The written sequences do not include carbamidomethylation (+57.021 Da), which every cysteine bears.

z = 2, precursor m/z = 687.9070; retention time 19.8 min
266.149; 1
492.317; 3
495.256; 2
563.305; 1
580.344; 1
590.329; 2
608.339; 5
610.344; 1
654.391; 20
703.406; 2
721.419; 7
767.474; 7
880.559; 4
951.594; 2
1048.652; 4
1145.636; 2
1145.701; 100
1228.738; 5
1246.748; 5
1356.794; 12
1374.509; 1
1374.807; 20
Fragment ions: y6 (654.39), y7 +I (767.47), y8 +L (880.56), y9 +A (951.59), y10 +P (1048.65), y11 +P (1145.70), y12 +T (1246.75), b6 (495.26), b7 +L (608.34), b8 +I (721.42), y12-H2O (1228.74), b7-H2O (590.33), b8-H2O (703.41), a7 (580.34), precursor (1374.81), int(PPA) (266.15), int(PPALI) (492.32)
Best hit: AGTPPALIPTPALR
Estimated confidence: 0.99
Modified residues: none | Calculated monoisotopic mass: 1373.8031 Da | Mass error: -2.6 ppm | Explained intensity: 91% | Cleavages seen: 7 of 13 | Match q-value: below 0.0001

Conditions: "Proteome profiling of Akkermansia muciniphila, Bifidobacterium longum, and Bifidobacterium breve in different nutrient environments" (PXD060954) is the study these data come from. The sample was sourced from Akkermansia muciniphila ATCC BAA-835. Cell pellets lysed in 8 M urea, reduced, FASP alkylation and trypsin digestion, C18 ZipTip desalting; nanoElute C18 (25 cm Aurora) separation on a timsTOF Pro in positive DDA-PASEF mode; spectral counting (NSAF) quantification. Conditions of this sample: strain: ATCC BAA-835; treatment: monoculture; medium: BHI base medium; material: cell pellet; time: 24 h. The proteins underwent trypsin digestion. Acquisition instrument: timsTOF Pro.